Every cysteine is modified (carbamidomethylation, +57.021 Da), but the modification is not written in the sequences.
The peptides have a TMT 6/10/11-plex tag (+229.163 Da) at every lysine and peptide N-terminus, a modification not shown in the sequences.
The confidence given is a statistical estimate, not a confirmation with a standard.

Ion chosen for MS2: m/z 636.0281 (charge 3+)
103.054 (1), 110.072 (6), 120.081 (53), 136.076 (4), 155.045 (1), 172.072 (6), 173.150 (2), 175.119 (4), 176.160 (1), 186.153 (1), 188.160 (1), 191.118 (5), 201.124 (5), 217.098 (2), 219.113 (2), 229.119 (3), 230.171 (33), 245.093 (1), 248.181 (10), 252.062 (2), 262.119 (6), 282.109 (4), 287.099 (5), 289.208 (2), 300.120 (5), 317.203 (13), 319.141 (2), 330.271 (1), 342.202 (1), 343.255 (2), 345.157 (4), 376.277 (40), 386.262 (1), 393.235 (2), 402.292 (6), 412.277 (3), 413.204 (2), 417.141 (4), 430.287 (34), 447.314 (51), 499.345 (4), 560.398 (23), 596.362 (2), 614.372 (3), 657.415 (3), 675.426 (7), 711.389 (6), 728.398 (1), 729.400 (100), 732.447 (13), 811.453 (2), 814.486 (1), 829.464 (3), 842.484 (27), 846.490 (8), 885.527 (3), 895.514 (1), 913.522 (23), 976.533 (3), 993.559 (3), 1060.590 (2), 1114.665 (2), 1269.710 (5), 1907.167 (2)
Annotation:
376.277,y1 +K
447.314,y2 +A
560.398,y3 +L
675.426,y4 +D
732.447,y5 +G
846.490,y6 +N
993.559,y7 +F
317.203,b1 +S
430.287,b2 +L
614.372,b4 +PS
729.400,b5 +D
842.484,b6 +L
913.522,b7 +A
1060.590,b8 +F
657.415,y4-H2O
829.464,y6-NH3
976.533,y7-NH3
412.277,b2-H2O
596.362,b4-H2O
711.389,b5-H2O
895.514,b7-H2O
289.208,a1
402.292,a2
499.345,a3
814.486,a6
885.527,a7
172.072,internal NG
191.118,internal AF-CO
201.124,internal DL-CO
219.113,internal AF
229.119,internal DL
262.119,internal FN
282.109,internal PSD-H2O
287.099,internal NGD
300.120,internal PSD
319.141,internal FNG
413.204,internal LPSD
120.081,imm. F
230.171,tag ion
Candidate: SLPSDLAFNGDLAK
Confidence in the match: 99%
Calculated monoisotopic mass: 1905.0613 Da; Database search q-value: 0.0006; Protein: 182 kDa tankyrase-1-binding protein (TNKS1BP1, Q9C0C2); Location: 244-257; Species: Homo sapiens; Order not shown by the fragments: P3-S4

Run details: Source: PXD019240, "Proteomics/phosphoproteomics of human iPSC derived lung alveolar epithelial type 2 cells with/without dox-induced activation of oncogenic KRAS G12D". The sample was taken from Homo sapiens. Sample conditions: strain: iPSC line with NKX2-1 GFP and SFTPC tdTomato reporters; material: iPSC-derived alveolar epithelial type 2 cells; genotype: doxycycline-inducible KRAS G12D in AAVS1; extract: whole proteome; tmt mix: doxycycline vs vehicle. Digestion: trypsin. Recorded on Q Exactive HF-X. Where isotope peaks gave a fragment's charge, it was converted to its singly charged m/z.